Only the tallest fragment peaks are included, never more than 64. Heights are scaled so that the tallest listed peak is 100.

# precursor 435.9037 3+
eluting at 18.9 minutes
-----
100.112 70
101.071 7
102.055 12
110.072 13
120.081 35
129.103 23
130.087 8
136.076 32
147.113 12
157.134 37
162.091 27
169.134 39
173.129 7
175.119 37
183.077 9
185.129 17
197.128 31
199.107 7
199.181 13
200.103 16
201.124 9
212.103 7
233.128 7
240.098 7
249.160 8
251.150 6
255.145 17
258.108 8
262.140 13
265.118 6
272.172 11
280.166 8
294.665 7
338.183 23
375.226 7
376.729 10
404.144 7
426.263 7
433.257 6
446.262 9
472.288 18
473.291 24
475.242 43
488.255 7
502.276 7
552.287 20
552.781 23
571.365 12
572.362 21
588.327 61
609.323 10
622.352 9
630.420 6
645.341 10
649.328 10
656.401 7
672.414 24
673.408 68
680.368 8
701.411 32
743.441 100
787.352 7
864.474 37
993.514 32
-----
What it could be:
* LAQEYILHYR, probability 0.99
Mods: none; Theoretical neutral mass: 1304.6877 Da; Precursor error: +1.2 ppm; Backbone bonds with an ion: 8 of 9; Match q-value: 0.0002; Protein match: Transcriptional regulator, LuxR family (VC_A0952, Q9KKZ8); Protein's organism: Vibrio cholerae; Precursor neutral mass: 1304.689 Da; Order not fixed by the main ion series: L1-A2
Labelled peaks: 175.119 y1 | 338.183 y2 | 475.242 y3 | 588.327 y4 | 294.665 y4²⁺ | 701.411 y5 | 864.474 y6 | 993.514 y7 | 185.129 b2 | 488.255 y7-H2O²⁺ | 552.287 y8-H2O²⁺ | 552.781 y8-NH3²⁺ | 157.134 a2 | 101.071 imm Q | 102.055 imm E | 110.072 imm H | 136.076 imm Y

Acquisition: The biological source of the sample is Vibrio cholerae O1 biovar El Tor str. N16961. Cells lysed by French Press, membranes pelleted by ultracentrifugation, SDS-PAGE gel cut into 10 bands, in-gel trypsin digestion, nanoLC-MS/MS on Orbitrap Fusion Lumos, data-dependent acquisition. Recorded for this sample: strain: N16961; material: membrane fraction; fraction: gel band 10. The enzyme used for digestion was trypsin. Spectra from Orbitrap Fusion Lumos.